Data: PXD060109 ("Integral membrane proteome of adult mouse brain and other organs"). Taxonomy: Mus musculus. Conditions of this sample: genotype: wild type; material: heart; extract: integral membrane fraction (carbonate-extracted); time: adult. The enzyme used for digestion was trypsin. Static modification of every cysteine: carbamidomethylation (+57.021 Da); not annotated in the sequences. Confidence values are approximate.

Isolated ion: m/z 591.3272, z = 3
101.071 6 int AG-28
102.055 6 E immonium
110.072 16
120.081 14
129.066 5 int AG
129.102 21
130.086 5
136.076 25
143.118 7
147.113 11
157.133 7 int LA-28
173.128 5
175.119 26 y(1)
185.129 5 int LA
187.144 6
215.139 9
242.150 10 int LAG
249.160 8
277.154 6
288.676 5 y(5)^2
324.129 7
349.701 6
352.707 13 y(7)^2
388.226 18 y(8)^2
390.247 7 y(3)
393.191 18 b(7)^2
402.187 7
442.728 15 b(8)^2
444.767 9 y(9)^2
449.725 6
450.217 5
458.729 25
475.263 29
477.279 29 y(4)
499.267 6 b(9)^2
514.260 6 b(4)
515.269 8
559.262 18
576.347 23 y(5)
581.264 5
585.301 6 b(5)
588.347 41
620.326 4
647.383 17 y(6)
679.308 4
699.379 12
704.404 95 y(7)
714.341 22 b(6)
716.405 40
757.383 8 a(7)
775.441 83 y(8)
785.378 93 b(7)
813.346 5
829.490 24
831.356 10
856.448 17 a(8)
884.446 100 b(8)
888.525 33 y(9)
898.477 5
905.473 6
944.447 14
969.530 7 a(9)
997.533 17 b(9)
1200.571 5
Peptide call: LREDAEAVLAGAVSSKR
Confidence: 0.99
Modifications: none; Chemical formula: C74H130N24O26; Intensity explained: 63%; Source protein: Mitochondrial coenzyme A transporter SLC25A42 (Slc25a42, Q8R0Y8); Location: 12-28; Species: Mus musculus; Residues whose order the peaks leave open: L1-D4, S15-K16
Likely also present: DAHKESYILQISNVR, charge 3, m/z 591.65; its peaks: 324.129 -> b(3); 475.263 -> y(4); 581.264 -> b(5); 588.347 -> y(5); 716.405 -> y(6); 829.490 -> y(7); 831.356 -> b(7); 944.447 -> b(8)